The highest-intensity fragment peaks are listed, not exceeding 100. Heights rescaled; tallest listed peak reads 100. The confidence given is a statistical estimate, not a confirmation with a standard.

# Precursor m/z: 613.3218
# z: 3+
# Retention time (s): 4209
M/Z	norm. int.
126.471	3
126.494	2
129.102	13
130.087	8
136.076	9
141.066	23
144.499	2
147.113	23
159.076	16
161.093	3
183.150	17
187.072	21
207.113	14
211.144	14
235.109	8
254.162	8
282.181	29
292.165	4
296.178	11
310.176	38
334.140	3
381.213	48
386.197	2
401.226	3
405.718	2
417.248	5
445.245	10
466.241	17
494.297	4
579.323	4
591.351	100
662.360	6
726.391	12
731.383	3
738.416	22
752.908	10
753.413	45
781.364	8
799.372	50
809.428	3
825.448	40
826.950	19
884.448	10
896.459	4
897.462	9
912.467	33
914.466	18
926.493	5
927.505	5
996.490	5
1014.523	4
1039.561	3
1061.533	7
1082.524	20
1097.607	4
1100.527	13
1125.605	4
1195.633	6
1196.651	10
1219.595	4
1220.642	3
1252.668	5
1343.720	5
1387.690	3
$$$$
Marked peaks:
- 129.102: y1-18
- 130.087: y1-17
- 136.076: immonium Y
- 147.113: y1
- 159.076: a2
- 183.150: int PI-28
- 187.072: b2
- 207.113: int SF-28
- 211.144: int PI
- 235.109: int SF
- 254.162: int PR
- 282.181: int PIA
- 292.165: y2-18
- 296.178: y5^2+
- 310.176: y2
- 334.140: b3
- 381.213: y3
- 445.245: int SFPI
- 466.241: int PRPD
- 494.297: y4
- 579.323: int PRPDL
- 591.351: y5
- 738.416: y6
- 752.908: y13^2+
- 781.364: b7-18
- 799.372: b7
- 825.448: y7
- 912.467: b8
- 926.493: y8
- 996.490: b9-17
- 1082.524: b10-18
- 1100.527: b10
Hits:
1. ADFPRPDLTSFPIAYK - very strong
Calculated mass: 1836.9410 Da
Mass error: +1.4 ppm
Intensity explained: 73%
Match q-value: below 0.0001
Protein match: tRNA nucleotidyltransferase (SMACR_03810, A0A8S9A8F0)
Residues: 372-387
Protein's organism: Sordaria macrospora
Measured neutral mass: 1836.944 Da

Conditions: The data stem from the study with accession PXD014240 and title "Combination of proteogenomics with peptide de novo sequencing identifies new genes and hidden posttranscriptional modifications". The biological material was derived from Sordaria macrospora. Recorded for this sample: strain: R19027 (wild type); genotype: wild type; genome: PRJNA391581; material: mycelium; time: 7 days; medium: BMM liquid medium; method: trypsin digestion, pH 8. Protease: trypsin.